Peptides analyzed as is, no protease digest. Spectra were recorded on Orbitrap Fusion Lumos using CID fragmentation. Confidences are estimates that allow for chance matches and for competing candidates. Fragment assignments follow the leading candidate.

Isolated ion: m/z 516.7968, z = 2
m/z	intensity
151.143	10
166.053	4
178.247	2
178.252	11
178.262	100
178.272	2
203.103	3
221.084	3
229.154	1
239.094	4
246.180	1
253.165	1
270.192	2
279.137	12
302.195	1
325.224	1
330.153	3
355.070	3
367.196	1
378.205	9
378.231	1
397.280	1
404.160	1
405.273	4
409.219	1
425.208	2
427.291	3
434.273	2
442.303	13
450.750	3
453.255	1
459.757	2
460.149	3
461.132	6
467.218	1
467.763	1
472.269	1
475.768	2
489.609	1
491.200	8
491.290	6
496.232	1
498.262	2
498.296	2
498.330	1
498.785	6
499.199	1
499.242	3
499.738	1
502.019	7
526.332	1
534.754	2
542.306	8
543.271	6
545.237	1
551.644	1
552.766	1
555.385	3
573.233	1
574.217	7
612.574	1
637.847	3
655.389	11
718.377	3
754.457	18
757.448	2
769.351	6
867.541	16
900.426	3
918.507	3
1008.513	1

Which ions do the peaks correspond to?
- y1, 166.053
- y2, 279.137
- y3, 378.205
- y4, 491.290
- b5, 542.306
- b6, 655.389
- b7, 754.457
- b8, 867.541
- b8++, 434.273
- y4-CH4SO, 427.291

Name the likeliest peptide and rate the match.
1. RQTGVIVLM[+15.9949] [98%]